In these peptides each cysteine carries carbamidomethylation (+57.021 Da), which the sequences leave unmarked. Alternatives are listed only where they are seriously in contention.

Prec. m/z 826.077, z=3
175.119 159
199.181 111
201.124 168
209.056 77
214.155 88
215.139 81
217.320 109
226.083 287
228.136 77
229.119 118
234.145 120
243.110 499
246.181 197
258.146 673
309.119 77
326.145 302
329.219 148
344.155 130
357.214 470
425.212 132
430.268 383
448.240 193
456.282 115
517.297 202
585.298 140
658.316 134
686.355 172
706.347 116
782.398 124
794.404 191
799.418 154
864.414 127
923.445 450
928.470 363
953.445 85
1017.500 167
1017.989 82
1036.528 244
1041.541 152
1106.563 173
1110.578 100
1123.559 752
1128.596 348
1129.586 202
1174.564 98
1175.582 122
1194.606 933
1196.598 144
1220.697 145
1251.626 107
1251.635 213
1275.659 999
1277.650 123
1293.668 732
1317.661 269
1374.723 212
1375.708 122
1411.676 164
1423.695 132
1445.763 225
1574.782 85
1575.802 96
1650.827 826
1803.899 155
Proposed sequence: NQTVTETQEAVFSIELTHSDVK (secure, 99%)
Modifications: none
Formula: C106H170N28O40
Theoretical neutral mass: 2475.2129 Da
Matched intensity: 34%
Bonds covered: 16 of 21
From protein: Titin isoform X1 (ttn.1, A0AC58GHJ4)
Organism: Danio rerio
Observed mass: 2475.209 Da
Order taken from the database: N1-Q2, T5-E6, T7-Q8, S19-D20, V21-K22
What each peak is: {"y2": 246.181, "y4": 448.240, "y5": 585.298, "y6": 686.355, "y7": 799.418, "y8": 928.470, "y9": 1041.541, "y10": 1128.596, "y11": 1275.659, "y12": 1374.723, "y13": 1445.763, "y14": 1574.782, "y16": 1803.899, "y18 2+": 1017.500, "b2": 243.110, "b3": 344.155, "y7-NH3": 782.398, "y10-H2O": 1110.578, "b2-NH3": 226.083, "b3-H2O": 326.145, "b4-H2O": 425.212}

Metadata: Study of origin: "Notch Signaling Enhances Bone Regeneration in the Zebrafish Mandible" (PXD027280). Biological source: Danio rerio. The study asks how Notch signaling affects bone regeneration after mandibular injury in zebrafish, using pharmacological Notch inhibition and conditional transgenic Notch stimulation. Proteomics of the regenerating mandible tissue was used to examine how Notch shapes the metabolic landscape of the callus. Enzyme used for proteolysis: trypsin. Note that the instrument was Q Exactive HF. Charge deconvolution was applied to those fragments whose charge was readable.